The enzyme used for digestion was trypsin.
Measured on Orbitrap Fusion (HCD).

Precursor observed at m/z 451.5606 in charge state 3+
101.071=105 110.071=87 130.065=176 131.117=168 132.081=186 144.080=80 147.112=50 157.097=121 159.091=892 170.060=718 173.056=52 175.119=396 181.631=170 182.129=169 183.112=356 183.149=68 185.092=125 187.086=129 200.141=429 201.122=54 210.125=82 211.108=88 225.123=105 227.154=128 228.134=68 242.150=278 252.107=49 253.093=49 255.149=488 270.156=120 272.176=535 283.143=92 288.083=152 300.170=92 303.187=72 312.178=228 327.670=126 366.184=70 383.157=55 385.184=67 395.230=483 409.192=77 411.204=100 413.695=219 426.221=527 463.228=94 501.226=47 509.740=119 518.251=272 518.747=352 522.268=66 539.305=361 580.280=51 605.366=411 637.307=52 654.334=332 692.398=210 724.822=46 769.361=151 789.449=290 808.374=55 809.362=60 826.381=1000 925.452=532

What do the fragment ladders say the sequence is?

The neutral mass of the precursor (m/z 451.5606, 3+) is 1351.660 Da.

Stepping through the y ions from the C-terminus, beginning from water plus a proton (19.018):
y1 175.119: +156.101 = R
y2 312.178: +137.059 = H
y3 426.221: +114.043 = N
y4 539.305: +113.084 = L/I
y5 654.334: +115.029 = D
y6 769.361: +115.027 = D
y7 826.381: +57.020 = G
y8 925.452: +99.071 = V
From the final y ion to the full peptide (MH+): 427.22 = a gap of unknown composition

From these steps alone: [427.22 Da]VGDDLNHR. I and L are not distinguished.

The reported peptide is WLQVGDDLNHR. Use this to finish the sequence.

427.22 = WLQ (calculated 427.222)
Calculated mass 1351.663 Da; observed 1351.660 Da.

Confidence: secure, 99%
Fragment annotation: 101.071 (Q immonium) | 110.071 (H immonium) | 157.097 (internal VG) | 159.091 (W immonium) | 173.056 (internal GD) | 175.119 (y1) | 200.141 (internal QV-CO) | 228.134 (internal QV) | 242.150 (internal LQ) | 252.107 (internal NH) | 270.156 (y4++) | 272.176 (a2) | 288.083 (internal GDD) | 300.170 (b2) | 312.178 (y2) | 327.670 (y5++) | 385.184 (y6++) | 409.192 (y3-NH3) | 411.204 (b3-NH3) | 413.695 (y7++) | 426.221 (y3) | 463.228 (y8++) | 518.251 (y9-H2O++) | 518.747 (y9-NH3++) | 539.305 (y4) | 637.307 (y5-NH3) | 654.334 (y5) | 769.361 (y6) | 808.374 (y7-H2O) | 809.362 (y7-NH3) | 826.381 (y7) | 925.452 (y8)